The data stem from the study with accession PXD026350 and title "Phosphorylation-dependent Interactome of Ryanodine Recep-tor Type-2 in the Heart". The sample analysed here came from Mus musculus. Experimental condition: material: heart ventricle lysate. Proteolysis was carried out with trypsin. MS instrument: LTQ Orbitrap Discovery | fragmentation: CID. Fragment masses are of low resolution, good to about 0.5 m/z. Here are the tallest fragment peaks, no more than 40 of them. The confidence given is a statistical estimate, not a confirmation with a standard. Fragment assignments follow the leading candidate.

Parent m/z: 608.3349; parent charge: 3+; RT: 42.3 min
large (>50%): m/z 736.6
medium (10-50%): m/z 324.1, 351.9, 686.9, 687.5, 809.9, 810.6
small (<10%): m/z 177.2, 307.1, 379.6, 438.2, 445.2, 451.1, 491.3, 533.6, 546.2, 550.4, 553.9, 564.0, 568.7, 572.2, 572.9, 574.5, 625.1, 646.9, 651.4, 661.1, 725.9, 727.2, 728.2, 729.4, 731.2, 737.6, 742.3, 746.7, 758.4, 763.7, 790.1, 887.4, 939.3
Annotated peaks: y4 at 445.2, y5 +E at 574.5, y6 +L at 687.5, y7 +A at 758.4, y8 +E at 887.4, y12^2 at 651.4, y13^2 +A at 686.9, y14^2 +V at 736.6, y15^2 +F at 809.9, b2 +[Carbamidomethyl]-FF at 351.9, b3 +V at 451.1, b10^2 at 568.7, a2 at 324.1
Peptide: [Carbamidomethyl]-FFVANTAKEALEAAKR
Match confidence: probable, 85%
Alternative assignments: something else (outside chance, 15%)
PTMs: carbamidomethylation on the N-terminus
Molecular formula: C82H131N23O24
Bond coverage: 9 of 15
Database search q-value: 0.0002